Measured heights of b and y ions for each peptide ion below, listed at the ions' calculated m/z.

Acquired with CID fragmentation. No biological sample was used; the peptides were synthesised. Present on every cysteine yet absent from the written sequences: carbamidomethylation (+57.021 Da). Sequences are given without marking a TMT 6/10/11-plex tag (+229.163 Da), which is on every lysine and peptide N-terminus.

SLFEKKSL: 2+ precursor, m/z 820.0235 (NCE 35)
(317.202 0.27) "b1"
(430.286 0.41) "b2"
(467.328 0.51) "y4²⁺"
(532.331 0.20) "b5²⁺"
(576.392 0.31) "y3"
(577.355 0.48) "b3"
(605.384 0.29) "y6²⁺"
(661.926 0.25) "y7²⁺"
(706.397 0.90) "b4"
(710.960 1.00) "b6²⁺"
(754.476 0.68) "b7²⁺"
(933.650 0.89) "y4"
(1062.692 0.51) "y5"
(1063.655 0.48) "b5"
(1209.761 0.66) "y6"
(1322.845 0.34) "y7"

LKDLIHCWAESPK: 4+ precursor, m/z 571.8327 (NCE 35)
(237.168 0.11) "y2²⁺"
(280.684 0.03) "y3²⁺"
(343.254 0.07) "b1"
(376.276 0.26) "y1"
(393.594 0.07) "b6³⁺"
(408.273 0.21) "b3²⁺"
(415.208 0.01) "y8³⁺"
(446.937 0.59) "b7³⁺"
(452.903 0.01) "y9³⁺"
(464.815 0.12) "b4²⁺"
(473.328 0.85) "y2"
(490.597 0.01) "y10³⁺"
(508.964 0.74) "b8³⁺"
(521.357 0.25) "b5²⁺"
(528.940 0.04) "y11³⁺"
(532.643 0.98) "b9³⁺"
(553.779 0.20) "y7²⁺"
(560.361 0.47) "y3"
(575.657 0.13) "b10³⁺"
(589.887 0.70) "b6²⁺"
(604.667 1.00) "b11³⁺"
(622.308 0.03) "y8²⁺"
(637.018 0.02) "b12³⁺"
(669.902 0.39) "b7²⁺"
(678.850 0.03) "y9²⁺"
(689.403 0.40) "y4"
(735.392 0.05) "y10²⁺"
(760.440 0.30) "y5"
(762.942 0.08) "b8²⁺"
(792.906 0.01) "y11²⁺"
(798.460 0.13) "b9²⁺"
(815.539 0.02) "b3"
(862.982 0.12) "b10²⁺"
(906.498 0.07) "b11²⁺"
(928.623 0.02) "b4"
(946.520 0.04) "y6"
(1041.707 0.03) "b5"

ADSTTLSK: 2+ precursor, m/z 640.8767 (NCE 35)
(301.207 0.22) "b1"
(376.276 0.38) "y1"
(416.234 1.00) "b2"
(433.263 0.02) "y6²⁺"
(463.308 0.43) "y2"
(490.777 0.38) "y7²⁺"
(503.266 0.18) "b3"
(576.392 0.38) "y3"
(604.314 0.45) "b4"
(677.440 0.31) "y4"
(705.362 0.21) "b5"
(778.487 0.21) "y5"
(818.446 0.24) "b6"
(865.519 1.00) "y6"
(905.478 0.19) "b7"
(980.546 0.31) "y7"

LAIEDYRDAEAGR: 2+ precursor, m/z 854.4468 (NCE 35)
(303.178 0.15) "y3"
(343.254 0.07) "b1"
(387.696 0.01) "y7²⁺"
(414.291 0.12) "b2"
(432.220 0.02) "y4"
(469.228 0.07) "y8²⁺"
(503.257 0.41) "y5"
(527.375 0.07) "b3"
(545.808 0.01) "b7²⁺"
(603.322 0.04) "b8²⁺"
(618.284 0.13) "y6"
(647.805 0.01) "y11²⁺"
(656.418 0.18) "b4"
(683.323 0.05) "y12²⁺"
(703.362 0.03) "b10²⁺"
(738.880 0.03) "b11²⁺"
(767.391 0.16) "b12²⁺"
(771.445 1.00) "b5"
(774.385 0.01) "y7"
(934.508 0.02) "b6"
(937.449 0.52) "y8"
(1052.476 0.08) "y9"
(1090.609 0.07) "b7"
(1205.636 0.41) "b8"
(1276.673 0.01) "b9"
(1294.602 0.01) "y11"
(1365.639 0.02) "y12"
(1405.716 0.15) "b10"
(1476.753 0.01) "b11"
(1533.775 0.06) "b12"